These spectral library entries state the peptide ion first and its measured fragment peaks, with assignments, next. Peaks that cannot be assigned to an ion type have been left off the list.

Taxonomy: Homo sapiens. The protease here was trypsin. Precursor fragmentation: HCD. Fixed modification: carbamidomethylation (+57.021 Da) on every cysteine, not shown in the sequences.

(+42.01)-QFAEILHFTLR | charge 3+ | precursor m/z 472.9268
101.071 50 = imm. Q
102.055 95 = imm. E
110.071 509 = imm. H
120.081 393 = imm. F
143.082 247 = a(1)
158.093 200 = y(1)-NH3
173.092 152 = internal AE-CO
175.119 282 = y(1)
191.118 71 = internal FA-CO
199.180 96 = internal IL-CO
201.087 502 = internal AE
215.139 175 = internal TL
219.114 97 = internal FA
223.156 48 = internal LH-CO
227.175 44 = internal IL
243.132 91 = internal EI
251.150 112 = internal LH
285.136 44 = internal HF
288.204 49 = y(2)
290.150 156 = a(2)
300.134 48 = b(2)-H2O
301.118 177 = b(2)-NH3
314.172 250 = internal AEI
318.145 52 = b(2)
337.193 799 = y(5)++
348.155 102 = internal FAE
372.154 79 = b(3)-NH3
389.251 250 = y(3)
393.735 407 = y(6)++
450.277 294 = y(7)++
466.923 186 = parent-H2O+++
500.216 52 = b(4)-H2O
505.793 205 = y(8)-H2O++
514.798 326 = y(8)++
518.224 52 = b(4)
519.298 44 = y(4)-NH3
536.319 980 = y(4)
550.317 897 = y(9)++
623.849 111 = y(10)++
656.358 49 = y(5)-NH3
673.378 999 = y(5)
726.389 49 = b(6)-H2O
786.463 620 = y(6)
899.551 201 = y(7)
ID confidence: 99%

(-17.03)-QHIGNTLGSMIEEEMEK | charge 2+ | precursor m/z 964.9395
110.072 63 = imm. H
129.103 97 = y(1)-H2O
130.087 49 = y(1)-NH3
147.114 168 = y(1)
197.129 34 = internal TL-H2O
215.142 42 = internal TL
221.104 181 = a(2)
249.099 999 = b(2)
258.145 77 = y(2)-H2O
276.155 78 = y(2)
334.188 86 = a(3)
362.183 390 = b(3)
407.197 166 = y(3)
419.208 103 = b(4)
505.254 58 = a(5)
533.247 327 = b(5)
536.241 59 = y(4)
616.288 302 = b(6)-H2O
634.297 229 = b(6)
665.282 98 = y(5)
729.367 92 = b(7)-H2O
747.385 75 = b(7)
794.333 102 = y(6)
955.941 97 = parent-H2O++
956.430 482 = parent-NH3++
1038.448 90 = y(8)
1125.484 59 = y(9)
1182.500 550 = y(10)
1295.597 221 = y(11)
1396.640 283 = y(12)
1567.693 240 = y(14)
ID confidence: 99%

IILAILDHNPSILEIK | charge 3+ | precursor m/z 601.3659
129.102 143 = y(1)-H2O
130.087 48 = y(1)-NH3
147.113 149 = y(1)
157.134 37 = internal LA-CO
185.129 138 = internal LA
199.181 999 = a(2)
201.123 25 = internal SI
227.176 407 = b(2)
252.109 49 = internal HN
260.198 200 = y(2)
298.214 168 = internal ILA
340.260 46 = b(3)
367.135 42 = internal DHN
371.229 35 = y(3)-H2O
389.239 52 = y(3)
411.297 50 = b(4)
502.332 40 = y(4)
525.802 46 = y(9)++
526.306 55 = y(9)++ 13C
540.302 40 = internal PSILE
583.318 59 = y(10)++
594.348 42 = b(11)++
639.860 199 = y(11)++
696.394 236 = y(12)++
731.917 186 = y(13)++
788.462 683 = y(14)++
799.492 381 = y(7)
844.993 51 = y(15)++
913.538 143 = y(8)
1050.593 123 = y(9)
1165.617 70 = y(10)
1278.716 53 = y(11)
ID confidence: 99%